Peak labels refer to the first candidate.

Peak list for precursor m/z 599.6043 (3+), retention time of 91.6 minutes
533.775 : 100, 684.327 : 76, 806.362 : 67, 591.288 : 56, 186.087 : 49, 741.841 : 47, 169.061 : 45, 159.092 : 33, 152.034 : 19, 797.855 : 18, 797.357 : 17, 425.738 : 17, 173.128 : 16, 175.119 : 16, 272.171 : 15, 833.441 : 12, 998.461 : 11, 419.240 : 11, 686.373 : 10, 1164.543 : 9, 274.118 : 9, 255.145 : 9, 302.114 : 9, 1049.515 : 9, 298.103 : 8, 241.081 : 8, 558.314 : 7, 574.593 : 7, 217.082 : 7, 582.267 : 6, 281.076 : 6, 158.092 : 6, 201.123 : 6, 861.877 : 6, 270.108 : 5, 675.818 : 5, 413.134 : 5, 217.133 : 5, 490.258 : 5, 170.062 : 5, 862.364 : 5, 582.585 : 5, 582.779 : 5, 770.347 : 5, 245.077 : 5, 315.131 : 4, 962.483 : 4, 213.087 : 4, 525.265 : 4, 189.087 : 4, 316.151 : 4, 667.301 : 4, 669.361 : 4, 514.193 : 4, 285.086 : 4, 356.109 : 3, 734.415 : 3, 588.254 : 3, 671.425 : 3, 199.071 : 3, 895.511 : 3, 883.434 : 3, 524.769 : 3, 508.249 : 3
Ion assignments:
* 533.775 = y(8)++
* 684.327 = y(10)++
* 806.362 = y(12)++
* 591.288 = y(9)++
* 186.087 = b(2)+
* 741.841 = y(11)++
* 169.061 = b(2)-NH3+
* 159.092 = W immonium
* 797.855 = y(12)-NH3++
* 797.357 = y(12)-H2O++
* 425.738 = y(6)++
* 175.119 = y(1)+
* 272.171 = y(2)+
* 833.441 = y(6)-NH3+
* 419.240 = y(3)+
* 686.373 = y(5)-NH3+
* 1164.543 = y(9)-NH3+
* 274.118 = internal DW-CO
* 255.145 = y(2)-NH3+
* 302.114 = internal DW
* 1049.515 = y(8)-NH3+
* 298.103 = b(3)-NH3+
* 558.314 = y(4)-NH3+
* 217.082 = internal SE
* 158.092 = a(2)+
* 861.877 = y(13)-NH3++
* 675.818 = y(10)-NH3++
* 413.134 = b(4)-NH3+
* 490.258 = y(7)++
* 170.062 = b(2)-NH3+ M+1
* 582.779 = y(9)-NH3++
* 245.077 = internal ED
* 315.131 = b(3)+
* 962.483 = y(7)-NH3+
* 525.265 = y(8)-NH3++
* 189.087 = internal SE-CO
* 199.071 = internal SE-H2O
* 524.769 = y(8)-H2O++
Best match: GQEDWDSEFQRFPR
Match confidence: very high
Competing matches: -
Mods: none
Mass error: -0.2 ppm
Matched intensity: 83%
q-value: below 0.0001
Protein match: Metallo-beta-lactamase family protein (SPO0683, Q5LVL7)
Measured neutral mass: 1795.791 Da
Order taken from the database: G1-Q2, F9-R11

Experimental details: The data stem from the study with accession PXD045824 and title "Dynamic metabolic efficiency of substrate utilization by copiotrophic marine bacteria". The study's record names Alteromonas macleodii and Ruegeria pomeroyi DSS-3. Sample conditions: strain: DSS-3; material: cells; medium: glucose + acetate. Protein digestion was performed with trypsin. Instrument used: Orbitrap Fusion.